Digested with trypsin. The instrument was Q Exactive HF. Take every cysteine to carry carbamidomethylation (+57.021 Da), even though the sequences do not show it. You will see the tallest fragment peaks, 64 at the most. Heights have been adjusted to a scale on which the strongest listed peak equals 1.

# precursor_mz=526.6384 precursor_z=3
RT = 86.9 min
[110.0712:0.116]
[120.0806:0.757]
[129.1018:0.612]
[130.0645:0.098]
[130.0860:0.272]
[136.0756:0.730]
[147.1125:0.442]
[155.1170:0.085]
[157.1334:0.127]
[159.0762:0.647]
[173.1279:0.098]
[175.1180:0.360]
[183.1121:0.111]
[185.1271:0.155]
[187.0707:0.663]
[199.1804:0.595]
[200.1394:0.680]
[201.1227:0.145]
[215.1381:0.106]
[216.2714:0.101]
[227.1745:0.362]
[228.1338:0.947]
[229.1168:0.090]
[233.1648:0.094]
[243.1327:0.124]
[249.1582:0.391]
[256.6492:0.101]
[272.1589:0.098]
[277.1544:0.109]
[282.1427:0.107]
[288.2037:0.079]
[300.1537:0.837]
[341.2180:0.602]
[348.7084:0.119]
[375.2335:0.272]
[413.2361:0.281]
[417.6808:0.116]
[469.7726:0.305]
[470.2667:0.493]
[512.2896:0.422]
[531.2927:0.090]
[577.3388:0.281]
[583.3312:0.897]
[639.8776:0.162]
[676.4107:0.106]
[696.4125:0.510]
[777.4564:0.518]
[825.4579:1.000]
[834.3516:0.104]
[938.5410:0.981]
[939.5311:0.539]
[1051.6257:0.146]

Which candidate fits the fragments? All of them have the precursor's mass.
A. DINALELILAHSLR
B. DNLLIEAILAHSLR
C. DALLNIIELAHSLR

(C)
Matched b and y ions stand at 10 for A, 8 for B and 16 for C.

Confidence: very high, 99%
Peak annotations: 175.1180 is y1+, 288.2037 is y2+, 375.2335 is y3+, 512.2896 is y4+, 256.6492 is y4++, 583.3312 is y5+, 696.4125 is y6+, 348.7084 is y6++, 825.4579 is y7+, 938.5410 is y8+, 469.7726 is y8++, 1051.6257 is y9+, 639.8776 is y11++, 187.0707 is b2+, 300.1537 is b3+, 413.2361 is b4+, 282.1427 is b3-H2O+, 159.0762 is a2+, 272.1589 is a3+, 157.1334 is int(AL-CO), 173.1279 is int(SL-CO), 183.1121 is int(SL-H2O), 185.1271 is int(AL), 199.1804 is int(LL-CO), 200.1394 is int(LN-CO), 201.1227 is int(SL), 215.1381 is int(IE-CO), 227.1745 is int(LL), 228.1338 is int(LN), 243.1327 is int(IE), 341.2180 is int(LLN), 110.0712 is immonium H